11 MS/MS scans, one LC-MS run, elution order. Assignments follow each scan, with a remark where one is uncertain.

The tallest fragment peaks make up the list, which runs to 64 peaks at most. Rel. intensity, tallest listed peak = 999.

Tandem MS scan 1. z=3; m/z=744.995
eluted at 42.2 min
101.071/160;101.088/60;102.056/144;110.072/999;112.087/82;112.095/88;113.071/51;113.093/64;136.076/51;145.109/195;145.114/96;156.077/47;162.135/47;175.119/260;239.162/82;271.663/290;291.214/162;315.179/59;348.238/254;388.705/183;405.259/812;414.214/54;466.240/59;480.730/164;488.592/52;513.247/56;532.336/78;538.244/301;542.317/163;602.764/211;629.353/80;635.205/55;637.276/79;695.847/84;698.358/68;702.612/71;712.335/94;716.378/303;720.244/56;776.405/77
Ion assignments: 291.214 (y1 +K[iTRAQ4plex]) | 348.238 (y2 +G) | 405.259 (y3 +G) | 542.317 (y4 +H) | 271.663 (y4++) | 629.353 (y5 +S) | 315.179 (y5++) | 716.378 (y6 +S) | 466.240 (y8++ +SQ) | 532.336 (b2 +[iTRAQ4plex]-K[iTRAQ4plex]D) | 776.405 (b4 +ED) | 388.705 (b4++) | 414.214 (y7-NH3++) | 637.276 (y11-NH3++) | 480.730 (b6-H3PO4++) | 538.244 (b7-H3PO4++) | 602.764 (b8-H3PO4++) | 712.335 (precursor-H3PO4+++) | 101.071 (immonium Q) | 102.056 (immonium E) | 110.072 (immonium H) | 145.109 (whole tag)
Best candidate: [iTRAQ4plex]-K[iTRAQ4plex]DEDS[Phospho]DDESQSSHGGK[iTRAQ4plex], probability 0.99
Bonds covered: 9 of 15 | Protein: E3 UFM1-protein ligase 1 (Ufl1, Q8CCJ3)

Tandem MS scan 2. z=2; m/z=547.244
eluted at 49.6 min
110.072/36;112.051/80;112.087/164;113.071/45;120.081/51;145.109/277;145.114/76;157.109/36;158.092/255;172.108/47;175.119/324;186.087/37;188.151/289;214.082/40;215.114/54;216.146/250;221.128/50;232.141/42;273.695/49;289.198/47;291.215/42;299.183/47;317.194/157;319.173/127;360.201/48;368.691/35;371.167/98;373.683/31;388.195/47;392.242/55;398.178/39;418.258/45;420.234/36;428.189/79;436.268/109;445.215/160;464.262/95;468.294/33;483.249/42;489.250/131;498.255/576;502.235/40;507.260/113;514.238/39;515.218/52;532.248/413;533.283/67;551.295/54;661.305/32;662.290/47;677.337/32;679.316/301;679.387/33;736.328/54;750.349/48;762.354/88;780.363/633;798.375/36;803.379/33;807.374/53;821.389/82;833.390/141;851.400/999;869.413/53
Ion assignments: 175.119 (y1 +R) | 232.141 (y2 +G) | 319.173 (y3 +S) | 216.146 (b1 +[iTRAQ4plex]-A) | 317.194 (b2 +T) | 464.262 (b3 +F) | 551.295 (b4 +S) | 157.109 (y1-H2O) | 158.092 (y1-NH3) | 215.114 (y2-NH3) | 388.195 (y4-H3PO4) | 445.215 (y5-H3PO4) | 532.248 (y6-H3PO4) | 679.316 (y7-H3PO4) | 780.363 (y8-H3PO4) | 299.183 (b2-H2O) | 533.283 (b4-H2O) | 677.337 (b6-H3PO4) | 821.389 (b8-H3PO4) | 188.151 (a1) | 289.198 (a2) | 436.268 (a3) | 498.255 (precursor-H3PO4++) | 112.087 (immonium R-NH3) | 120.081 (immonium F) | 145.109 (whole tag)
Best candidate: [iTRAQ4plex]-ATFSGS[Phospho]SGR, probability 0.95
Bonds covered: 7 of 8 | Protein: Insulin receptor substrate 2 (Irs2, P81122)

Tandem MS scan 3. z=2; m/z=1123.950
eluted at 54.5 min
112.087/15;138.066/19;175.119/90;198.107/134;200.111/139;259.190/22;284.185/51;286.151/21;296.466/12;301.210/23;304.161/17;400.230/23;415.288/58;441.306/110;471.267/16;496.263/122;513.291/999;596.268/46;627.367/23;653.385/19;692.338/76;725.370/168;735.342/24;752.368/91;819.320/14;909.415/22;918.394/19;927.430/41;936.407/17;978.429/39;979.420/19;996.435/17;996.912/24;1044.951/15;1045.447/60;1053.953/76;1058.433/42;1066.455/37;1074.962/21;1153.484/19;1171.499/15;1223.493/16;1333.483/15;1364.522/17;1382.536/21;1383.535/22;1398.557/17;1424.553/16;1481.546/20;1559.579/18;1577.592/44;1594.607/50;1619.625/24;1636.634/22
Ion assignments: 175.119 (y1 +R) | 304.161 (y2 +E) | 752.368 (y5 +YER) | 996.435 (y7 +ED) | 301.210 (b1 +[iTRAQ4plex]-R) | 513.291 (b3 +PD) | 725.370 (b5 +PD) | 286.151 (y2-H2O) | 735.342 (y5-NH3) | 978.429 (y7-H2O) | 979.420 (y7-NH3) | 1424.553 (y11-H3PO4) | 1636.634 (y13-H3PO4) | 496.263 (b3-NH3) | 909.415 (b7-H3PO4) | 1153.484 (b9-H3PO4) | 1074.962 (precursor-H3PO4++) | 112.087 (immonium R-NH3)
Best candidate: [iTRAQ4plex]-RPDPDS[Phospho]DEDEDYERER, probability 0.99
Bonds covered: 7 of 15 | Protein: Splicing factor 45 (Rbm17, Q8JZX4)

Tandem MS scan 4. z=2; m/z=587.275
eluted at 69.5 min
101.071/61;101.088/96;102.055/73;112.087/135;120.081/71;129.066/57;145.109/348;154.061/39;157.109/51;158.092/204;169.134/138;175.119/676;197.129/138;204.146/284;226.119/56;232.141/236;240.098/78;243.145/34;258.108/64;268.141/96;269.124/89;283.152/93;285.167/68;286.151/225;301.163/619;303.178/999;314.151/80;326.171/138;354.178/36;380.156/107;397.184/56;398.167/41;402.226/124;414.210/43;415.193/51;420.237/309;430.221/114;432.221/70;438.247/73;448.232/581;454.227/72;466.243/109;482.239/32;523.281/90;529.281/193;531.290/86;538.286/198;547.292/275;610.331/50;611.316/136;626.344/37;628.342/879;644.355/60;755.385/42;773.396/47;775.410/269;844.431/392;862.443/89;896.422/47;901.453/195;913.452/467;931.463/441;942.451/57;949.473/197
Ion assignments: 175.119 (y1 +R) | 303.178 (y2 +Q) | 432.221 (y3 +E) | 531.290 (y4 +V) | 628.342 (y5 +P) | 775.410 (y6 +F) | 232.141 (b1 +[iTRAQ4plex]-S) | 157.109 (y1-H2O) | 158.092 (y1-NH3) | 285.167 (y2-H2O) | 286.151 (y2-NH3) | 414.210 (y3-H2O) | 415.193 (y3-NH3) | 610.331 (y5-H2O) | 611.316 (y5-NH3) | 844.431 (y7-H3PO4) | 301.163 (b2-H3PO4) | 448.232 (b3-H3PO4) | 644.355 (b5-H3PO4) | 773.396 (b6-H3PO4) | 901.453 (b7-H3PO4) | 204.146 (a1) | 538.286 (precursor-H3PO4++) | 169.134 (int PV-CO) | 197.129 (int PV) | 240.098 (int EQ-H2O) | 258.108 (int EQ) | 326.171 (int PVE) | 454.227 (int PVEQ) | 101.071 (immonium Q) | 102.055 (immonium E) | 112.087 (immonium R-NH3) | 120.081 (immonium F) | 145.109 (whole tag)
Best candidate: [iTRAQ4plex]-SS[Phospho]FPVEQR, probability 0.98
Bonds covered: 7 of 7 | Protein: Serine/threonine-protein kinase SIK2 (Sik2, Q8CFH6)

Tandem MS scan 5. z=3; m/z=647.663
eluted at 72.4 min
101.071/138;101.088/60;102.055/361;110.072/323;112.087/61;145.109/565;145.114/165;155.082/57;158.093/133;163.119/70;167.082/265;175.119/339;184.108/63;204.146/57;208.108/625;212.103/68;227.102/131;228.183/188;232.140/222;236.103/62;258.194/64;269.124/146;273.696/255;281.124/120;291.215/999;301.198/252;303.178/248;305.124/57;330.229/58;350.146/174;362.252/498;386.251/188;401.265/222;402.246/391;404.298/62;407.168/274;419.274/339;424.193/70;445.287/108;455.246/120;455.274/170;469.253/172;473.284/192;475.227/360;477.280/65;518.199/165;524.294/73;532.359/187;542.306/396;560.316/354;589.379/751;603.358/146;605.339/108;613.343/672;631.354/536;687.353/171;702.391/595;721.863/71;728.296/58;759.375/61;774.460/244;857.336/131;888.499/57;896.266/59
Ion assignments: 291.215 (y1 +K[iTRAQ4plex]) | 419.274 (y2 +Q) | 532.359 (y3 +L) | 589.379 (y4 +G) | 774.460 (y6 +GQ) | 888.499 (y7 +N) | 258.194 (b1 +[iTRAQ4plex]-L) | 386.251 (b3 +AG) | 473.284 (b4 +S) | 560.316 (b5 +S) | 631.354 (b6 +A) | 702.391 (b7 +A) | 401.265 (y2-H2O) | 402.246 (y2-NH3) | 455.274 (b4-H2O) | 542.306 (b5-H2O) | 613.343 (b6-H2O) | 445.287 (a4) | 603.358 (a6) | 184.108 (int PN-CO) | 212.103 (int PN) | 269.124 (int PNG) | 101.071 (immonium Q) | 145.109 (whole tag)
Best candidate: [iTRAQ4plex]-LAGSSAASS[Phospho]PNGQGLQK[iTRAQ4plex], probability 0.85 / [iTRAQ4plex]-LAGSSAAS[Phospho]SPNGQGLQK[iTRAQ4plex], probability 0.15
Bonds covered: 12 of 16

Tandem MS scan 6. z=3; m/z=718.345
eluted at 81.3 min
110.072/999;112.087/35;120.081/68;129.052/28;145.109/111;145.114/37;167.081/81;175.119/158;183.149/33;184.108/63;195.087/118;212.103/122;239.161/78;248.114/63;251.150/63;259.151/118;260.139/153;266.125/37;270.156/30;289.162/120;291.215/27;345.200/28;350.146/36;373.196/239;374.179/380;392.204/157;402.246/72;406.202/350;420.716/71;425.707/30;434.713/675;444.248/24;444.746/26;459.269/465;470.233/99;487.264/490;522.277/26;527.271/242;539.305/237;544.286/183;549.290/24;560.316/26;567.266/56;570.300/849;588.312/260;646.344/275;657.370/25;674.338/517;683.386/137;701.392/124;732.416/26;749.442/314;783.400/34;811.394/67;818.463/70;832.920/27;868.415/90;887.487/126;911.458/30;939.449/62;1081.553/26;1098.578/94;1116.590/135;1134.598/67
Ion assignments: 175.119 (y1 +R) | 289.162 (y2 +N) | 402.246 (y3 +L) | 539.305 (y4 +H) | 270.156 (y4++) | 749.442 (y6 +PI) | 259.151 (b1 +[iTRAQ4plex]-N) | 373.196 (b2 +N) | 527.271 (b4 +PG) | 674.338 (b5 +F) | 811.394 (b6 +H) | 406.202 (b6++) | 868.415 (b7 +G) | 434.713 (b7++) | 939.449 (b8 +A) | 470.233 (b8++) | 522.277 (y4-NH3) | 732.416 (y6-NH3) | 818.463 (y7-H3PO4) | 1116.590 (y10-H3PO4) | 425.707 (b7-H2O++) | 567.266 (b10-NH3++) | 345.200 (a2) | 646.344 (a5) | 783.400 (a6) | 911.458 (a8) | 184.108 (int NP-CO) | 195.087 (int HG) | 212.103 (int NP) | 251.150 (int IH) | 266.125 (int HGA) | 110.072 (immonium H) | 112.087 (immonium R-NH3) | 120.081 (immonium F) | 145.109 (whole tag)
Best candidate: [iTRAQ4plex]-NNPGFHGAPNSS[Phospho]PIHLNR, probability 0.90 / [iTRAQ4plex]-NNPGFHGAPNS[Phospho]SPIHLNR, probability 0.05
Bonds covered: 12 of 17 | Protein: Methyl-CpG-binding domain protein 5 (Mbd5, B1AYB6)

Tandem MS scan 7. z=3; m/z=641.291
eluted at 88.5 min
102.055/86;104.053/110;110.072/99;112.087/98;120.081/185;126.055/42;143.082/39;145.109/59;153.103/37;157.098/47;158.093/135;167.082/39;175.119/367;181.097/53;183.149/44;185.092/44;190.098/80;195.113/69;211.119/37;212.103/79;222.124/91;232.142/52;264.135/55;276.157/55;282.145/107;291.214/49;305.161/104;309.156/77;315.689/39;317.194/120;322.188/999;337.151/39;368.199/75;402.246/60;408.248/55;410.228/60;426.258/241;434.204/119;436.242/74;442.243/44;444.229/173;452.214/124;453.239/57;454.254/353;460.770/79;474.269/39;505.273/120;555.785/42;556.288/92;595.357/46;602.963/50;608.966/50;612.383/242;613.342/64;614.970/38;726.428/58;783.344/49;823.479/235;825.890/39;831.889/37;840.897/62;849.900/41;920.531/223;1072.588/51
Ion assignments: 175.119 (y1 +R) | 322.188 (y2 +F) | 783.344 (y7) | 232.142 (b1 +[iTRAQ4plex]-S) | 474.269 (b3 +LE) | 315.689 (b4++ +R) | 158.093 (y1-NH3) | 305.161 (y2-NH3) | 613.342 (b4-NH3) | 442.243 (b7-H3PO4++) | 102.055 (immonium E) | 104.053 (immonium M) | 112.087 (immonium R-NH3) | 120.081 (immonium F) | 145.109 (whole tag)
Best candidate: [iTRAQ4plex]-SLERPSS[Phospho]SASMAGDFR, probability 0.55 / [iTRAQ4plex]-SLERPS[Phospho]SSASMAGDFR, probability 0.25 / [iTRAQ4plex]-SLERPSSS[Phospho]ASMAGDFR, probability 0.05
Protein: Sorbin and SH3 domain-containing protein 2 (Sorbs2, Q3UTJ2)

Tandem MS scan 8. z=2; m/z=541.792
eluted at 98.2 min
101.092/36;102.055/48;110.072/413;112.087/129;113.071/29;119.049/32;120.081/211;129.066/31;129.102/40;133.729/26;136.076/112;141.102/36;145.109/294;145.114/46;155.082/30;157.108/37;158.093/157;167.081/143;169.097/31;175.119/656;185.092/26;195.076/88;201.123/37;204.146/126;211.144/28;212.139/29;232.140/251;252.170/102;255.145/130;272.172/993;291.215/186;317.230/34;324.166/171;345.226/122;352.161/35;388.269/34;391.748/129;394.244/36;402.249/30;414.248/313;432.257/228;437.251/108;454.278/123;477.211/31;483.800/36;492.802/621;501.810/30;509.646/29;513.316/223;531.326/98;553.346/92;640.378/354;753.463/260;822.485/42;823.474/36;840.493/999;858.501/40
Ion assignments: 175.119 (y1 +R) | 272.172 (y2 +P) | 232.140 (b1 +[iTRAQ4plex]-S) | 345.226 (b2 +L) | 432.257 (b3 +S) | 531.326 (b4 +V) | 157.108 (y1-H2O) | 158.093 (y1-NH3) | 255.145 (y2-NH3) | 454.278 (y4-H3PO4) | 553.346 (y5-H3PO4) | 640.378 (y6-H3PO4) | 753.463 (y7-H3PO4) | 414.248 (b3-H2O) | 513.316 (b4-H2O) | 204.146 (a1) | 317.230 (a2) | 492.802 (precursor-H3PO4++) | 201.123 (int LS) | 477.211 (int VLS[Phospho]P) | 112.087 (immonium R-NH3) | 145.109 (whole tag)
Best candidate: [iTRAQ4plex]-SLSVLS[Phospho]PR, probability 0.99
Bonds covered: 6 of 7 | Protein: Smoothelin (Smtn, Q921U8)

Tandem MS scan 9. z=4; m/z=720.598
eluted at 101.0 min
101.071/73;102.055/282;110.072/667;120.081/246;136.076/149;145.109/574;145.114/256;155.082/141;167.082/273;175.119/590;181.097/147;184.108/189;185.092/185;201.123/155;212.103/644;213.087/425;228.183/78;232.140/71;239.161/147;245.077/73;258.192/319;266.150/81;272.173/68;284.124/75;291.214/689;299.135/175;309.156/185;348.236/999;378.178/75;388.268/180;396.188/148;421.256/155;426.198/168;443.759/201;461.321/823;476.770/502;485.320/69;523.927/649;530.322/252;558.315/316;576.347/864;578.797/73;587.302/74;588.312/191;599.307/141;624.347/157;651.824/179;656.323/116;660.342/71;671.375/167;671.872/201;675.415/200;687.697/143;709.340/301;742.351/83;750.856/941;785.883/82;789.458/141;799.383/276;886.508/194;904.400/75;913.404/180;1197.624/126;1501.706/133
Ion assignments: 291.214 (y1 +K[iTRAQ4plex]) | 348.236 (y2 +G) | 461.321 (y3 +L) | 576.347 (y4 +D) | 675.415 (y5 +V) | 789.458 (y6 +N) | 886.508 (y7 +P) | 443.759 (y7++) | 258.192 (b1 +[iTRAQ4plex]-L) | 485.320 (b3 +LN) | 587.302 (b9++) | 651.824 (b10++ +E) | 709.340 (b11++ +D) | 750.856 (b12-H3PO4++) | 799.383 (b13-H3PO4++) | 299.135 (int PNS) | 309.156 (int PPN) | 396.188 (int PPNS) | 426.198 (int PNVD) | 102.055 (immonium E) | 145.109 (whole tag)
Best candidate: [iTRAQ4plex]-LLNSTNRDDEDT[Phospho]PPNSPNVDLGK[iTRAQ4plex], probability 0.98
Bonds covered: 12 of 22 | Protein: FYVE, RhoGEF and PH domain-containing protein 1 (Fgd1, P52734)

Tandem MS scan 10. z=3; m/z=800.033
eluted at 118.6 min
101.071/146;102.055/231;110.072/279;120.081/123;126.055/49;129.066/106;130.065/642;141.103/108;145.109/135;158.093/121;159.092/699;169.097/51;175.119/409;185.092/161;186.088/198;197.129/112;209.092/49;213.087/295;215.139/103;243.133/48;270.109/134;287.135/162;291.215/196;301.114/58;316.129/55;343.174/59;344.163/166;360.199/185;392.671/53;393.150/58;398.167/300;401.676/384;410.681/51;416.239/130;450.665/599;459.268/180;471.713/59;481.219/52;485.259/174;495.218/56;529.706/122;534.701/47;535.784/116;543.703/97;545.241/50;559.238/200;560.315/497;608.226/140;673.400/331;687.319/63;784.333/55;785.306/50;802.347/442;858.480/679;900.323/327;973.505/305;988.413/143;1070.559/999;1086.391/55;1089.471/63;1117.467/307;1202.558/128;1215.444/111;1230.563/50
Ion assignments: 175.119 (y1 +R) | 360.199 (y3 +GQ) | 459.268 (y4 +V) | 560.315 (y5 +T) | 673.400 (y6 +I) | 858.480 (y8 +GQ) | 973.505 (y9 +D) | 1070.559 (y10 +P) | 535.784 (y10++) | 416.239 (b2 +[iTRAQ4plex]-RD) | 393.150 (b5++ +S[Phospho]SD) | 900.323 (b6 +D) | 450.665 (b6++) | 543.703 (b7++ +W) | 1215.444 (b8 +E) | 608.226 (b8++) | 158.093 (y1-NH3) | 343.174 (y3-NH3) | 485.259 (b3-H3PO4) | 243.133 (b3-H3PO4++) | 687.319 (b5-H3PO4) | 344.163 (b5-H3PO4++) | 802.347 (b6-H3PO4) | 401.676 (b6-H3PO4++) | 534.701 (b7-H2O++) | 1117.467 (b8-H3PO4) | 559.238 (b8-H3PO4++) | 1230.563 (b9-H3PO4) | 185.092 (int PD-CO) | 186.088 (int GQ) | 197.129 (int IT-H2O) | 213.087 (int PD) | 215.139 (int IT) | 270.109 (int PDG) | 301.114 (int DGQ) | 316.129 (int WE) | 398.167 (int PDGQ) | 101.071 (immonium Q) | 102.055 (immonium E) | 159.092 (immonium W) | 145.109 (whole tag)
Best candidate: [iTRAQ4plex]-RDS[Phospho]SDDWEIPDGQITVGQR, probability 0.95
Bonds covered: 13 of 18 | Protein: Serine/threonine-protein kinase B-raf (Braf, P28028)

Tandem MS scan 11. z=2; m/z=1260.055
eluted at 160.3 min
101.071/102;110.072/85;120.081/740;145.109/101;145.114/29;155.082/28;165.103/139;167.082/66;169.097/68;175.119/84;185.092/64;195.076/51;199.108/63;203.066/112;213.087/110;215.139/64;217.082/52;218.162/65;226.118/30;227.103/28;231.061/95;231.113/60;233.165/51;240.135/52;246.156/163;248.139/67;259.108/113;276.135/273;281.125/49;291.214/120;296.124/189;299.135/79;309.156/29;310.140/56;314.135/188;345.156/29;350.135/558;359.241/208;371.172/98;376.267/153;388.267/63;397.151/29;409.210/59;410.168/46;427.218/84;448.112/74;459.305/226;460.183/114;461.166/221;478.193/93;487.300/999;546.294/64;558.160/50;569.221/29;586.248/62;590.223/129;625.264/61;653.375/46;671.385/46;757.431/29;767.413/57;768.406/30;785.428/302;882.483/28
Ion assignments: 448.112 (y3 +FS[Phospho]D) | 246.156 (b1 +[iTRAQ4plex]-T) | 359.241 (b2 +L) | 487.300 (b3 +Q) | 671.385 (b5 +PS) | 785.428 (b6 +N) | 882.483 (b7 +P) | 203.066 (y2-H3PO4) | 350.135 (y3-H3PO4) | 478.193 (y4-H3PO4) | 558.160 (y4-H2O) | 625.264 (y5-H3PO4) | 653.375 (b5-H2O) | 767.413 (b6-H2O) | 768.406 (b6-NH3) | 218.162 (a1) | 459.305 (a3) | 757.431 (a6) | 167.082 (int PS-H2O) | 185.092 (int PS) | 199.108 (int PT) | 213.087 (int PD) | 215.139 (int TL) | 217.082 (int DT) | 226.118 (int QP) | 248.139 (int FQ-CO) | 276.135 (int FQ) | 281.125 (int PSN-H2O) | 296.124 (int PDT-H2O) | 299.135 (int PSN) | 314.135 (int PDT) | 427.218 (int PDTL) | 586.248 (int PTEGSN) | 101.071 (immonium Q) | 120.081 (immonium F) | 145.109 (whole tag)
Best candidate: [iTRAQ4plex]-TLQPSNPTEGSNPDTLFQFS[Phospho]D, probability 0.99
Bonds covered: 7 of 20 | Protein: Ribosomal protein S6 kinase alpha-5 (Rps6ka5, Q8C050)

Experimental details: The sample was taken from Mus musculus. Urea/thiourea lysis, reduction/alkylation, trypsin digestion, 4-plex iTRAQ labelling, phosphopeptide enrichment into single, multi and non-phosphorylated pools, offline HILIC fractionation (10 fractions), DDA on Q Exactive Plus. Recorded for this sample: material: primary astrocytes; extract: singly phosphorylated peptides; fraction: 2. Proteins were cut into peptides with trypsin.